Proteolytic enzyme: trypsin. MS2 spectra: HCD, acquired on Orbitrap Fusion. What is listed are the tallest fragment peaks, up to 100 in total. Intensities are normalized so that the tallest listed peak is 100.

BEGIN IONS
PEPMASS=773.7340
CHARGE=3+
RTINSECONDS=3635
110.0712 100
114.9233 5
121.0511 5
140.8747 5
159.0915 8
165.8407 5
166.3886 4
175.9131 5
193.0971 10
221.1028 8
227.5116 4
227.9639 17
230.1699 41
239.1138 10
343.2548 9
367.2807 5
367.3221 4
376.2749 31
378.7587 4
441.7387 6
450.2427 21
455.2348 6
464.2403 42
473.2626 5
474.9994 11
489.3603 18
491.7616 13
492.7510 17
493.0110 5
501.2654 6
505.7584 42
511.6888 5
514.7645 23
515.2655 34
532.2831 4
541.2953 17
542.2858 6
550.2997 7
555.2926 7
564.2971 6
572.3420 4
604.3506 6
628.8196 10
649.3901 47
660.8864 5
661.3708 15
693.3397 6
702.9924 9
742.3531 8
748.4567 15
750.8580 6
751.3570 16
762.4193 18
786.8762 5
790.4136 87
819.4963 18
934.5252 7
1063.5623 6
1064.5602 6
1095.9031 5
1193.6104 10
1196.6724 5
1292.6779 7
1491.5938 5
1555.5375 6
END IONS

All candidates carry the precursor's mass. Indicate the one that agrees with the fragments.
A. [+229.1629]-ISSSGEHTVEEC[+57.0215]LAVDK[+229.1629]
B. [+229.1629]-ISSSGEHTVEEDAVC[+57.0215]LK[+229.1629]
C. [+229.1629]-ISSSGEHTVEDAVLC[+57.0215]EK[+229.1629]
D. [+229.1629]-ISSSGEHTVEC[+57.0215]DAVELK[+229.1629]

B
In terms of matched b and y ions, the counts are 13 for A, 18 for B, 11 for C and 12 for D.

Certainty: 99%
Peak identities: 110.0712 is immonium H, 790.4136 is b_6+, 649.3901 is y_3+, 505.7584 is b_8-H2O++, 464.2403 is b_7++, 230.1699 is cleaved tag, 376.2749 is y_1+, 514.7645 is b_8++, 489.3603 is y_2+, 762.4193 is a_6+, 819.4963 is y_5+, 748.4567 is y_4+, 661.3708 is b_5+, 628.8196 is b_10++, 239.1138 is internal-HT, 343.2548 is b_1+, 221.1028 is internal-HT-H2O, 934.5252 is y_6+, 555.2926 is b_9-H2O++, 693.3397 is b_11++, 604.3506 is b_4+, 455.2348 is b_7-H2O++, 750.8580 is b_12++, 564.2971 is b_9++, 1064.5602 is y_7+ isotope, 1063.5623 is y_7+, 532.2831 is y_7++